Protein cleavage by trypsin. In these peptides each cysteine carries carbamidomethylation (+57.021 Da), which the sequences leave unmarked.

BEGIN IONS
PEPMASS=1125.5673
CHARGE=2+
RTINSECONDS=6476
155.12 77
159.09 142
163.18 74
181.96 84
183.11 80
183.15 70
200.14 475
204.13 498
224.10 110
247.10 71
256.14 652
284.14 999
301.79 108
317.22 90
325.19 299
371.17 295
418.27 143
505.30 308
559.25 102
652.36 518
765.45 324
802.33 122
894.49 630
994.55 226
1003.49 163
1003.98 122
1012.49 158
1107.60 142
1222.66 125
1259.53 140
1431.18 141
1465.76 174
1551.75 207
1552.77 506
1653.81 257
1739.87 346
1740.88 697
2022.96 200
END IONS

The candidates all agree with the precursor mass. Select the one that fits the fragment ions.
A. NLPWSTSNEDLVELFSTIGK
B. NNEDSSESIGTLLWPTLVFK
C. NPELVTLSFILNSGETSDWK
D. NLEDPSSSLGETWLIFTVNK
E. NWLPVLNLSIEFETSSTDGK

A, i.e. NLPWSTSNEDLVELFSTIGK.

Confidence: near certain
Explained peaks:
159.09 immonium W
200.14 a2+
204.13 y2+
256.14 int. PW-CO
284.14 int. PW
317.22 y3+
325.19 b3+
371.17 int. PWS
418.27 y4+
505.30 y5+
559.25 int. PWSTS
652.36 y6+
765.45 y7+
894.49 y8+
1003.49 y18-NH3++
1739.87 y16+
1740.88 y16+ isotope